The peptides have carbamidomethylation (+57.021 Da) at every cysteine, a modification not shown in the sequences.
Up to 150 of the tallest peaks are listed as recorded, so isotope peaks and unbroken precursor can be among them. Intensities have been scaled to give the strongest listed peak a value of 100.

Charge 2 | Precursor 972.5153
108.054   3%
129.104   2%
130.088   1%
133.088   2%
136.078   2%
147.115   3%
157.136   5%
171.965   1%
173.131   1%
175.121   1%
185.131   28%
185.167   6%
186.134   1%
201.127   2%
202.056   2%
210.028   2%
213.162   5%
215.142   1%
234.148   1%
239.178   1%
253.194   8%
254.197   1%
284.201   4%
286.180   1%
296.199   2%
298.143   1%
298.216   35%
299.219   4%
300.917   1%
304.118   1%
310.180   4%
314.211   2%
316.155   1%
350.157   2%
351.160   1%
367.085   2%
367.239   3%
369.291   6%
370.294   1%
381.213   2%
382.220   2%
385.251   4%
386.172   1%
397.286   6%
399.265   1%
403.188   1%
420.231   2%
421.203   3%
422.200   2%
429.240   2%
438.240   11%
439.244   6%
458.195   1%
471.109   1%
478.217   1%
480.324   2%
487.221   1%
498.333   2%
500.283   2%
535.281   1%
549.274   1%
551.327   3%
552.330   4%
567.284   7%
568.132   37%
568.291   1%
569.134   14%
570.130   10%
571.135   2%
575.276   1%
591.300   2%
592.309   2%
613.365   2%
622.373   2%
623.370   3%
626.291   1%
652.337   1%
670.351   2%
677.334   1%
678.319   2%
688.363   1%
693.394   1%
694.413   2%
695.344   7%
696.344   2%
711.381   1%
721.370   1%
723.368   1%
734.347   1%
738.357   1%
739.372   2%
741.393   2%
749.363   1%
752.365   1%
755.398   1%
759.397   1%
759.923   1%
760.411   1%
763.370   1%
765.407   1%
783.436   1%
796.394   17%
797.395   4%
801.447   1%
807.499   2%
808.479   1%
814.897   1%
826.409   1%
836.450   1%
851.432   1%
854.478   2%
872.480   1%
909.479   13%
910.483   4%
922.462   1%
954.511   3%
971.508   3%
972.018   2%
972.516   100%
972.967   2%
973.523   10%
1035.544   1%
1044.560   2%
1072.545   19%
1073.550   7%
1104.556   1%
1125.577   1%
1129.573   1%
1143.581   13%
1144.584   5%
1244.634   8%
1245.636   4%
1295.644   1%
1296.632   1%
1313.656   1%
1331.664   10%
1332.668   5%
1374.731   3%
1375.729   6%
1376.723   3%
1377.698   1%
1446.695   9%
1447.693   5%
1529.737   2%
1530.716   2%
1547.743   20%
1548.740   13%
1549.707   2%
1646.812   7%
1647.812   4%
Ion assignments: 147.115: y1 +K, 310.180: y2 +Y, 438.240: y3 +Q, 567.284: y4 +E, 695.344: y5 +Q, 796.394: y6 +T, 909.479: y7 +L, 1072.545: y8 +Y, 1143.581: y9 +A, 1244.634: y10 +T, 1331.664: y11 +S, 1446.695: y12 +D, 1547.743: y13 +T, 1646.812: y14 +V, 185.131: b2 +IA, 298.216: b3 +I, 397.286: b4 +V, 498.333: b5 +T, 613.365: b6 +D, 801.447: b8 +ST, 872.480: b9 +A, 1035.544: b10 +Y, 129.104: y1-H2O, 130.088: y1-NH3, 420.231: y3-H2O, 549.274: y4-H2O, 677.334: y5-H2O, 678.319: y5-NH3, 1125.577: y9-H2O, 1313.656: y11-H2O, 1529.737: y13-H2O, 1530.716: y13-NH3, 814.897: y14-H2O²⁺, 480.324: b5-H2O, 783.436: b8-H2O, 854.478: b9-H2O, 157.136: a2, 369.291: a4, 972.516: precursor²⁺, 173.131: int(VT-CO), 185.167: int(IV-CO), 201.127: int(VT), 213.162: int(IV), 215.142: int(LT), 284.201: int(AIV), 296.199: int(IVT-H2O), 298.143: int(VTD-H2O), 304.118: int(TDS), 314.211: int(IVT), 316.155: int(VTD), 385.251: int(AIVT), 386.172: int(QEQ), 403.188: int(VTDS), 429.240: int(IVTD), 487.221: int(TQEQ), 136.078: imm Y, 186.134: b2 isotope, 299.219: b3 isotope, 370.294: a4 isotope, 439.244: y3 isotope, 568.291: y4 isotope, 696.344: y5 isotope, 797.395: y6 isotope, 910.483: y7 isotope, 1073.550: y8 isotope, 1144.584: y9 isotope, 1245.636: y10 isotope, 1332.668: y11 isotope, 1447.693: y12 isotope, 1548.740: y13 isotope, 1647.812: y14 isotope
Candidate sequences:
#1 IAIVTDSTAYLTQEQYK, probability 0.99
Chemical formula: C87H138N20O30
Mass error: +14.0 ppm
Explained intensity: 70%
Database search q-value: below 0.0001
Source protein: DegV family protein (CKN69_00310, A0A2R7ZY11)
Species: Carnobacterium divergens

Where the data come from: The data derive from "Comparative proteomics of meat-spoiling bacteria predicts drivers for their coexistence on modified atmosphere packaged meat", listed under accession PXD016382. Sample details: material: bacterial cells; medium: meat simulation medium; time: exponential growth phase. Cleaved with trypsin. Acquisition details: instrument Q Exactive HF-X, fragmentation HCD.